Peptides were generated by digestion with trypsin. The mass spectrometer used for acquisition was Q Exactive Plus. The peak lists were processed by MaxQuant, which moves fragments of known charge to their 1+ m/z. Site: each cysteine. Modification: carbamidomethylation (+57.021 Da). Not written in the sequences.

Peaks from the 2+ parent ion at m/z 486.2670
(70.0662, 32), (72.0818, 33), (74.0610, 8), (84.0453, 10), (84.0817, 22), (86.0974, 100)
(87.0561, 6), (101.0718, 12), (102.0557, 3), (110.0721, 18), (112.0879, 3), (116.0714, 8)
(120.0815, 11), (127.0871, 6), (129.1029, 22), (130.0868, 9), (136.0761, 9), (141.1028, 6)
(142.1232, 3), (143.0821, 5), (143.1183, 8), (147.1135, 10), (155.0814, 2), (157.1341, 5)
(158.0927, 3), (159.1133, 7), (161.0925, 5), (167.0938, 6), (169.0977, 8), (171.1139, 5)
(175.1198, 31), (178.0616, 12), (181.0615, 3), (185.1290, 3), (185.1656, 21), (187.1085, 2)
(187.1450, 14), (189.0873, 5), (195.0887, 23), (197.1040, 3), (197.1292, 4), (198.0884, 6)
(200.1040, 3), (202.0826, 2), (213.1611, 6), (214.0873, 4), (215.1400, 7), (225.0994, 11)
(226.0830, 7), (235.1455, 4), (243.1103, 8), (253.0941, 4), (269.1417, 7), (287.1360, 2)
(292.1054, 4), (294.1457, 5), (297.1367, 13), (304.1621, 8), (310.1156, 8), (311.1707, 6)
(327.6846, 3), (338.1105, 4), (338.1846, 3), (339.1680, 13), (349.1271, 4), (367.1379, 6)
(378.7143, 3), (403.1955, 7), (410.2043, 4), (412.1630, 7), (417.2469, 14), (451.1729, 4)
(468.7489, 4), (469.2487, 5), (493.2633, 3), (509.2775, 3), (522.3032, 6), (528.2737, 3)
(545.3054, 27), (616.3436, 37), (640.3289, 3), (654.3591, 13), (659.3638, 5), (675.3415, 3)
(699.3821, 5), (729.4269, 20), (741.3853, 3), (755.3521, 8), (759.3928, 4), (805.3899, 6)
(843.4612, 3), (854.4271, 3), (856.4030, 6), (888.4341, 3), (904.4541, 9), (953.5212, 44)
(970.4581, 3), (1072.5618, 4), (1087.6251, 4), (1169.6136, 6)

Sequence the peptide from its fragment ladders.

With a charge of 2+, the precursor at m/z 486.2670 amounts to 970.519 Da as a neutral molecule.

Starting from water plus a proton (19.018), the y series reads from the C-terminus:
y1 175.1198: +156.1020 = R
y2 304.1621: +129.0423 = E
y3 417.2469: +113.0848 = L/I
y4 545.3054: +128.0585 = Q
y5 616.3436: +71.0382 = A
y6 729.4269: +113.0833 = L/I
From the last y ion to the intact peptide (MH+): 242.10 = a gap that could be N + Q

Reading, N- to C-terminus: {242.10}LAQLER (unresolved stretches are given as masses). Mass does not tell L from I, so L stands for either.

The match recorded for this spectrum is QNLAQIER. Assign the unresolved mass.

The gap of 242.10 is QN, calculated 242.102.
Calculated mass 970.520 Da; observed 970.519 Da.

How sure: confident
Peak identities: 86.0974 -> immonium L/I | 616.3436 -> y5 | 175.1198 -> y1 | 545.3054 -> y4 | 729.4269 -> y6 | 417.2469 -> y3 | 339.1680 -> b3-NH3 | 101.0718 -> a1 | 225.0994 -> b2-H2O | 84.0453 -> immonium E-H2O | 304.1621 -> y2 | 243.1103 -> b2 | 226.0830 -> b2-NH3 | 87.0561 -> immonium N | 410.2043 -> b4-NH3 | 158.0927 -> y1-NH3 | 338.1846 -> b3-H2O | 112.0879 -> immonium R-NH3 | 528.2737 -> y4-NH3 | 102.0557 -> immonium E | 287.1360 -> y2-NH3